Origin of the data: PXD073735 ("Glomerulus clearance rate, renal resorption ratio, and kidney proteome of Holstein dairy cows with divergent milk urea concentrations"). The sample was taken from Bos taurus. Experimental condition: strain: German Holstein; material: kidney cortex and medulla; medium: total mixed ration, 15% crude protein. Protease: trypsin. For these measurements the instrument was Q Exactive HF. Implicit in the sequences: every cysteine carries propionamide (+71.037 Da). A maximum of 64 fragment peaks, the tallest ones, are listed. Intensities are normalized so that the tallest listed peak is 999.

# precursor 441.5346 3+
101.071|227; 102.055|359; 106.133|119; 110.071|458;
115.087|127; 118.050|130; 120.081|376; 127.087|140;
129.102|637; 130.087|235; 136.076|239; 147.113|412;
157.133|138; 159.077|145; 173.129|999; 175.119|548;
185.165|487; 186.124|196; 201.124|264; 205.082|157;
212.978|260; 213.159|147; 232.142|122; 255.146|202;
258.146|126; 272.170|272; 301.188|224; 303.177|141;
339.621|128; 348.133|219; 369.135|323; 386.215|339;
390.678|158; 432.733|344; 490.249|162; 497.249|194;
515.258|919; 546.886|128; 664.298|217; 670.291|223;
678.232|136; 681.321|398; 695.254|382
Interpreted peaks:
102.055 → imm E
110.071 → imm H
175.119 → y1
255.146 → y2-17
272.170 → y2
339.621 → b6-17^2
348.133 → b6^2
369.135 → b3
386.215 → y3
497.249 → y4-18
515.258 → y4
678.232 → b6-17
695.254 → b6
Rank 1: GCHPNDIENPR
Probability: 0.99
Mods: only the fixed ones; Formula: C53H83N19O19S; Mass error: -1.0 ppm; Explained intensity: 37%; Backbone bonds with an ion: 6 of 10